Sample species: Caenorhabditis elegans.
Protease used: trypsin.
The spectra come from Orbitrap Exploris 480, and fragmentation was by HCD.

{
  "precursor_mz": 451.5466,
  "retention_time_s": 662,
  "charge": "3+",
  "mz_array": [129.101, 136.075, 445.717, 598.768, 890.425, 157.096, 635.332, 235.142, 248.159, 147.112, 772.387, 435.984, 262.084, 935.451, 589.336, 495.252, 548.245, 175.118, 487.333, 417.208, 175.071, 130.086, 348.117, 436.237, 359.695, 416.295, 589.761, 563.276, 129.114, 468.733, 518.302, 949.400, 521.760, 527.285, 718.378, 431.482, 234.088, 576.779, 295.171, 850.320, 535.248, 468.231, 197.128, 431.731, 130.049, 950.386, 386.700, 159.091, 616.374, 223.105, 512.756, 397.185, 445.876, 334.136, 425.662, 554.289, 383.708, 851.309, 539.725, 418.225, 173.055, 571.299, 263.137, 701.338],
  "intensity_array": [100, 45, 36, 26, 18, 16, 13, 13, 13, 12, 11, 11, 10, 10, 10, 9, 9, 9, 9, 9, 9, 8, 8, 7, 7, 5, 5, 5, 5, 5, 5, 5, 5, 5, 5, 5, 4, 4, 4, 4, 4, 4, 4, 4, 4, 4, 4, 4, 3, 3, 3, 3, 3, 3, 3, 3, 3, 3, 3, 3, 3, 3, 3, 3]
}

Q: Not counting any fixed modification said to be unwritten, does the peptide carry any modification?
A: Yes. Reportable: carbamidomethylation on C4.

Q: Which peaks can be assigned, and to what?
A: y1 147.112 | y2 248.159 | y6 635.332 | y7 772.387 | y7²⁺ 386.700 | y8 935.451 | y8²⁺ 468.231 | y9²⁺ 548.245 | y10²⁺ 598.768 | b2 157.096 | y1-NH3 130.086 | y10-H2O²⁺ 589.761 | a2 129.101 | int. SS 175.071 | int. TC[Carbamidomethyl]-CO 234.088 | int. TC[Carbamidomethyl] 262.084 | imm. Y 136.075

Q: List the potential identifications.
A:
1) GVTC[Carbamidomethyl]YHSSNVTK (prob. 99%)

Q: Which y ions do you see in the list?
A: y1, y2, y6, y7, y8, y9 and y10.